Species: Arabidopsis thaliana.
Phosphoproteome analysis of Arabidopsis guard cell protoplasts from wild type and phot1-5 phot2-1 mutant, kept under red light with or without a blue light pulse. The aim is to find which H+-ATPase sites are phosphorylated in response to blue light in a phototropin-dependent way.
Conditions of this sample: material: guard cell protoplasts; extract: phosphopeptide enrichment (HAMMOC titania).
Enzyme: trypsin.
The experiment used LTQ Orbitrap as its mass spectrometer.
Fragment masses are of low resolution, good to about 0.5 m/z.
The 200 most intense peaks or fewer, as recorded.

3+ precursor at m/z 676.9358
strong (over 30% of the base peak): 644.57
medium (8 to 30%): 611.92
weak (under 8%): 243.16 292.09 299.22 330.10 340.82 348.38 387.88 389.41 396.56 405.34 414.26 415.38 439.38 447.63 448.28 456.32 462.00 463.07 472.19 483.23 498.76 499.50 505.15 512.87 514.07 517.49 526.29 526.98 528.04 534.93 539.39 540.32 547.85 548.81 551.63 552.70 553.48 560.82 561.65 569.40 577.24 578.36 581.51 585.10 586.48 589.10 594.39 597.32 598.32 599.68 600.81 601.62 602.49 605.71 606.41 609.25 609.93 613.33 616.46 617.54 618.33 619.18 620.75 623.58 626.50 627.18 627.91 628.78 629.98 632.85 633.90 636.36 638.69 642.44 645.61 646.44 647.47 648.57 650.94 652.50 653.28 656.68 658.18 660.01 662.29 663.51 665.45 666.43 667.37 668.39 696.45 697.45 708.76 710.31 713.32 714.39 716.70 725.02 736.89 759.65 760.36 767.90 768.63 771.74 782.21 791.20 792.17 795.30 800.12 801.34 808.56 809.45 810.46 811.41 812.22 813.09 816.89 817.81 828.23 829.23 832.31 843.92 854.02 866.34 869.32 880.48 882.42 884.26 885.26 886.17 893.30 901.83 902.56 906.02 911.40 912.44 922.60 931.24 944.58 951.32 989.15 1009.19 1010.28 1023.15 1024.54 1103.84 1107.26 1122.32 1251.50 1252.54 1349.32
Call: AARDS[+79.9663]DDS[+79.9663]EIEYQNKK (prob. 0.85); another sequence or form (prob. 0.15)
Molecular formula: C76H123N23O38P2; Share of listed intensity explained: 53%; Backbone bonds with an ion: 0 of 15; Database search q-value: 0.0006; Measured neutral mass: 2027.786 Da
Fragment matches: p-H3PO4^3 = 644.57, y10-H3PO4^2 = 618.33